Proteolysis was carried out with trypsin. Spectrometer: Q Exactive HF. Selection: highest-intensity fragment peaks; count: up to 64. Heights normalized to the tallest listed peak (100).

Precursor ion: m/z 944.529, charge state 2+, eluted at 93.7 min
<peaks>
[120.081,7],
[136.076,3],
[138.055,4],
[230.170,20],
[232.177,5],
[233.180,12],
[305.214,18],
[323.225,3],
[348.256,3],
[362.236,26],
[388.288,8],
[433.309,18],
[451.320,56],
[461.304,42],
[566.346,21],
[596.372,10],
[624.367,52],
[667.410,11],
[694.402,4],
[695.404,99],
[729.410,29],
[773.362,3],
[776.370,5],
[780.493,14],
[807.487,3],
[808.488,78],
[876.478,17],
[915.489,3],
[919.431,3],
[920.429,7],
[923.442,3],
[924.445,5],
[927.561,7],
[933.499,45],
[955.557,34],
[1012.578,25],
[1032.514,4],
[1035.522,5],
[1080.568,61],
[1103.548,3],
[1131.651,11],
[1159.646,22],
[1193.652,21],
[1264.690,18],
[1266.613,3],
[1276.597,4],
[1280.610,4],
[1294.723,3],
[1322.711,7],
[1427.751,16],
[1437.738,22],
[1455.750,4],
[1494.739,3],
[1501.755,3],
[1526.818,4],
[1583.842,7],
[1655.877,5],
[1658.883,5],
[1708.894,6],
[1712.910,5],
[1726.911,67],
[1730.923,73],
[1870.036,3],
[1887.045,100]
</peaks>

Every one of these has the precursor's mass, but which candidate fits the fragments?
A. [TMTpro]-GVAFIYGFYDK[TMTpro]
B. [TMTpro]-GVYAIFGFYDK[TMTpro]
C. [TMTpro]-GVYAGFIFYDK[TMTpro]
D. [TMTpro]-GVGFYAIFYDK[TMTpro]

Answer: B

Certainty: 0.99
Fragment matches:
mz,ion
695.404,b4
808.488,b5
1080.568,y6
451.320,y1
624.367,b3
933.499,y5
461.304,b2
955.557,b6
729.410,y3
362.236,b1
1012.578,b7
1159.646,b8
1437.738,b10
1193.652,y7
566.346,y2
433.309,a2
305.214,intact tag
1264.690,y8
876.478,y4
1427.751,y9
780.493,a5
667.410,a4
1131.651,a8
596.372,a3
1322.711,b9
120.081,imm(F)
927.561,a6
1526.818,y10
136.076,imm(Y)
1294.723,a9
915.489,y5-H2O